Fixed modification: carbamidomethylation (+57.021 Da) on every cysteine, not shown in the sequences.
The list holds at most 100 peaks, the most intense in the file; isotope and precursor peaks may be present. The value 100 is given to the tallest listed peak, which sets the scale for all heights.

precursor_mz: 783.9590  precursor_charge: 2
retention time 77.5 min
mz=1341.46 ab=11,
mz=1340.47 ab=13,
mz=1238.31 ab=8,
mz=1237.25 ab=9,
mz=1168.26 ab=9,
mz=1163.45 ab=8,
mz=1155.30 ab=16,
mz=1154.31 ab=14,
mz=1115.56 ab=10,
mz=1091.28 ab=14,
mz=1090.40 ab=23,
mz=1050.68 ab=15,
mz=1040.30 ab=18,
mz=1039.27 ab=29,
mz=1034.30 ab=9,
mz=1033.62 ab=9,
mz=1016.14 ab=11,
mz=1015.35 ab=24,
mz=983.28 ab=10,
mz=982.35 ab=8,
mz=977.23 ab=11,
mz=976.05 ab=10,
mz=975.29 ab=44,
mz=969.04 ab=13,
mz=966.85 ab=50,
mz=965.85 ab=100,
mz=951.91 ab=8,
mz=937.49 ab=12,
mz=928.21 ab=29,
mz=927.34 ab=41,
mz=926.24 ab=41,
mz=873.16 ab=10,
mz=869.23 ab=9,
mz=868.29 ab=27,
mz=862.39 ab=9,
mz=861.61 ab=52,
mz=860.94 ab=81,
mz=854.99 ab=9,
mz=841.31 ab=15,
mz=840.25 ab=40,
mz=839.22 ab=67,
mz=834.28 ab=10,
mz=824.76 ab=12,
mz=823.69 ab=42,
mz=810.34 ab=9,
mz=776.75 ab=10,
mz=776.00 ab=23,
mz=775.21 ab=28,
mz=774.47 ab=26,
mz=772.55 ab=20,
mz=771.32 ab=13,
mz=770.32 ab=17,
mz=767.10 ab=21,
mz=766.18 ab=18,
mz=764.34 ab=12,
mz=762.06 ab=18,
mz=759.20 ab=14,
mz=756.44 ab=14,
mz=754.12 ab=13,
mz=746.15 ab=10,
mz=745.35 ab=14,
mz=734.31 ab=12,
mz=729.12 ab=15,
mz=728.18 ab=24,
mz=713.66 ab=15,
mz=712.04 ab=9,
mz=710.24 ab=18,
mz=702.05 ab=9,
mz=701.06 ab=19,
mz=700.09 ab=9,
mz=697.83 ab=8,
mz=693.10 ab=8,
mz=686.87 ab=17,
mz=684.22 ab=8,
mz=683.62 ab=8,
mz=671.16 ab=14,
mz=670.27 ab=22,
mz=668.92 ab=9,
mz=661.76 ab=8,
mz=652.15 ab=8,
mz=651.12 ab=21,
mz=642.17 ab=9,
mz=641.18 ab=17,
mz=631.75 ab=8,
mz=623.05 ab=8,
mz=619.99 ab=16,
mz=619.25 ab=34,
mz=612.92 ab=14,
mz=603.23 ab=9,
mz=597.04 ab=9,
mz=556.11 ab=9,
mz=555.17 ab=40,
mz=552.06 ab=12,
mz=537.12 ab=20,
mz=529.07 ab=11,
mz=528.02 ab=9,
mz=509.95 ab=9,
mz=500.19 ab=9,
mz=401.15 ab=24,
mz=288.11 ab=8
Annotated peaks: 288.11 (y2 +LR), 401.15 (y3 +I), 500.19 (y4 +V), 839.22 (y7 +PEL), 926.24 (y8 +S), 1039.27 (y9 +L), 1154.31 (y10 +D), 1340.47 (y12 +GE), 528.02 (b5), 641.18 (b6 +L), 728.18 (b7 +S), 661.76 (y12-H2O++), 509.95 (b5-H2O), 623.05 (b6-H2O), 642.17 (b6 isotope), 840.25 (y7 isotope), 1040.30 (y9 isotope), 1341.46 (y12 isotope)
Peptide: LLGEDLSPELVILR (medium, 75%); or LLGEDISPELVILR (very low, 10%)
The sequence fits with Ile and with Leu.
Precursor neutral mass: 1565.903 Da

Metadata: The protease used was trypsin. Method used for fragmentation: CID. Fragment m/z values are accurate only to about 0.5.